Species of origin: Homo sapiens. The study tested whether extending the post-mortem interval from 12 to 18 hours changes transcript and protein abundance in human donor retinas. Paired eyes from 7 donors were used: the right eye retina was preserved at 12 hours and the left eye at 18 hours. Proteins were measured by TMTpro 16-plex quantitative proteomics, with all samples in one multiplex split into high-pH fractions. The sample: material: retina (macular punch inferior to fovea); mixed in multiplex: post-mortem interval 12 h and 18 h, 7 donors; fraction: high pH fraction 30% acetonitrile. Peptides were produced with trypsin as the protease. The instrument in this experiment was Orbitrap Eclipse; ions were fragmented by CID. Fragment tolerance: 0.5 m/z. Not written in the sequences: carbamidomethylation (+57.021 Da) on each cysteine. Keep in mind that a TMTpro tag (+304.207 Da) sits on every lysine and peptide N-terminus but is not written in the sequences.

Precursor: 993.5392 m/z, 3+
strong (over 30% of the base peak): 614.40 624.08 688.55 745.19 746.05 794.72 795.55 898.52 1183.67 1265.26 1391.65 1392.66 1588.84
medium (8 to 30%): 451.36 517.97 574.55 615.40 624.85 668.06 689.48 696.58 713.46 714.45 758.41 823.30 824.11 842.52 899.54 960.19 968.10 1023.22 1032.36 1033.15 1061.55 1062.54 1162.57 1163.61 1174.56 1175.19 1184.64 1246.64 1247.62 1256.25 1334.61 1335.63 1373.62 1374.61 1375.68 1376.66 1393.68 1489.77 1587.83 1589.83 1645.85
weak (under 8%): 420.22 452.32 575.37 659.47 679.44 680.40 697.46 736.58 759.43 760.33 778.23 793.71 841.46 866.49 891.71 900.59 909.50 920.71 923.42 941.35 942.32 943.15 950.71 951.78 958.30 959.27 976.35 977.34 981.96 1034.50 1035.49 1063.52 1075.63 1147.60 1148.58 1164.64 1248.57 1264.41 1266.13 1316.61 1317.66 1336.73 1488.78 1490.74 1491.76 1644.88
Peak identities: 451.36: y1; 614.40: y2; 713.46: y3; 841.46: y4; 898.52: y5; 1061.55: y6; 1162.57: y7; 1334.61: y9; 668.06: y9^2; 1391.65: y10; 696.58: y10^2; 420.22: b1; 758.41: b5; 1034.50: b7; 517.97: b7^2; 1147.60: b8; 1246.64: b9; 688.55: b10^2; 1488.78: b11; 745.19: b11^2; 1587.83: b12; 794.72: b12^2; 1644.88: b13; 1316.61: y9-H2O; 1317.66: y9-NH3; 1373.62: y10-H2O; 1374.61: y10-NH3; 452.32: y1+i; 615.40: y2+i; 714.45: y3+i; 759.43: b5+i; 899.54: y5+i; 1035.49: b7+i; 1062.54: y6+i; 1148.58: b8+i; 1163.61: y7+i; 1247.62: b9+i; 1335.63: y9+i
Call: DPAGIFELVELVGN(deam)GTYGQVYK, highly likely, 85% / DPAGIFELVELVGNGTYGQ(deam)VYK, less likely, 10%
Same sequence; the site is what is uncertain.
Elemental formula: C125[13C]14H214N26[15N]4O41; Intensity explained: 51%; Bonds covered: 16 of 21; Neutral mass: 2977.596 Da; Order taken from the database: P2-I5, F6-E7, N14-G15